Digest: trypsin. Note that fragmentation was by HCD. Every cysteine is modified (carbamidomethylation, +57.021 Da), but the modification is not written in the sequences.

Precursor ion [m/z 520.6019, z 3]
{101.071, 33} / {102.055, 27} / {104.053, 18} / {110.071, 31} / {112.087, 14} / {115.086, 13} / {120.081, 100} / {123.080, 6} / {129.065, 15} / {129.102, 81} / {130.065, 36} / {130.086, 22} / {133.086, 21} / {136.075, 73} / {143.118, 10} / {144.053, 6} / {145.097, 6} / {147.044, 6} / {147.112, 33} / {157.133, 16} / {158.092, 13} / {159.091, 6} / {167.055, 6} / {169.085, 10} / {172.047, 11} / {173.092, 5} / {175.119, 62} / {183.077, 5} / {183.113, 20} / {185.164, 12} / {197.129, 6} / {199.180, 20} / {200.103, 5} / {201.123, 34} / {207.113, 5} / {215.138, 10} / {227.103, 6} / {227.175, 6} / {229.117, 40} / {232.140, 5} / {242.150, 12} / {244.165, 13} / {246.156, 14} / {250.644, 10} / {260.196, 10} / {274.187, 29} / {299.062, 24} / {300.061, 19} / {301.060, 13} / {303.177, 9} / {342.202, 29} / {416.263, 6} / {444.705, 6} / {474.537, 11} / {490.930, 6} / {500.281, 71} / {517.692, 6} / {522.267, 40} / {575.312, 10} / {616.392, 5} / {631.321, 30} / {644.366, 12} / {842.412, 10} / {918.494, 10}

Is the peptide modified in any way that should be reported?
Yes. Present: oxidation on M8.

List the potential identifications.
LDLIAQQM(ox)MPEVR, 0.98

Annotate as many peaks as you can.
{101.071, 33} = Imm-Q / {102.055, 27} = Imm-E / {104.053, 18} = Imm-M / {110.071, 31} = n/a / {112.087, 14} = Imm-R-NH3 / {115.086, 13} = n/a / {120.081, 100} = n/a / {123.080, 6} = n/a / {129.065, 15} = n/a / {129.102, 81} = n/a / {130.065, 36} = n/a / {130.086, 22} = n/a / {133.086, 21} = n/a / {136.075, 73} = n/a / {143.118, 10} = n/a / {144.053, 6} = n/a / {145.097, 6} = n/a / {147.044, 6} = n/a / {147.112, 33} = n/a / {157.133, 16} = n/a / {158.092, 13} = y1-NH3 / {159.091, 6} = n/a / {167.055, 6} = n/a / {169.085, 10} = n/a / {172.047, 11} = n/a / {173.092, 5} = n/a / {175.119, 62} = y1 / {183.077, 5} = n/a / {183.113, 20} = n/a / {185.164, 12} = n/a / {197.129, 6} = n/a / {199.180, 20} = n/a / {200.103, 5} = n/a / {201.123, 34} = a2 / {207.113, 5} = n/a / {215.138, 10} = n/a / {227.103, 6} = n/a / {227.175, 6} = n/a / {229.117, 40} = b2 / {232.140, 5} = n/a / {242.150, 12} = n/a / {244.165, 13} = n/a / {246.156, 14} = n/a / {250.644, 10} = y4++ / {260.196, 10} = n/a / {274.187, 29} = y2 / {299.062, 24} = n/a / {300.061, 19} = n/a / {301.060, 13} = n/a / {303.177, 9} = n/a / {342.202, 29} = b3 / {416.263, 6} = n/a / {444.705, 6} = y7-H2O++ / {474.537, 11} = n/a / {490.930, 6} = n/a / {500.281, 71} = y4 / {517.692, 6} = n/a / {522.267, 40} = n/a / {575.312, 10} = n/a / {616.392, 5} = n/a / {631.321, 30} = y5 / {644.366, 12} = n/a / {842.412, 10} = y7-CH4SO / {918.494, 10} = n/a